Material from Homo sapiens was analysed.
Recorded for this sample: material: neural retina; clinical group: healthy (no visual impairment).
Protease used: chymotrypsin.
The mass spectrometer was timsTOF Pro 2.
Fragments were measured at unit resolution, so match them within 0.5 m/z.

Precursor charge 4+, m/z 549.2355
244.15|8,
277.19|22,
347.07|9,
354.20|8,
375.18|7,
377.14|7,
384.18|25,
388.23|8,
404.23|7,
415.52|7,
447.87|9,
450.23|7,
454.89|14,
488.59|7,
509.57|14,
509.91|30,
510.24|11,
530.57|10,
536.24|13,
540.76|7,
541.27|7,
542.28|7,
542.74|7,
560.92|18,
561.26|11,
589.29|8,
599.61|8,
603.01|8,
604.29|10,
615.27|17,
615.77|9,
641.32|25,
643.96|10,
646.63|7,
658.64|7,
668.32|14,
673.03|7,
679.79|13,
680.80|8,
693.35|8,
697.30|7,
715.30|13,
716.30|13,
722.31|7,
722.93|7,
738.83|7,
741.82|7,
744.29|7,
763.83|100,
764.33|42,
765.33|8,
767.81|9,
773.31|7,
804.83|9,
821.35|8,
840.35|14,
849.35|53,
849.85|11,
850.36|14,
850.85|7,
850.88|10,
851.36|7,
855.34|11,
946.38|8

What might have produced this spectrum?
GYYLGNPAEFHDSSDHHTF, almost certain

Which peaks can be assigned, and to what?
b3+ 384.18
y3+ 404.23
y13+++ 509.91
b5-H2O+ 536.24
y4+ 541.27
y10++ 615.27
b6+ 668.32
y11++ 679.79
y12++ 715.30
y13++ 763.83
y15++ 849.35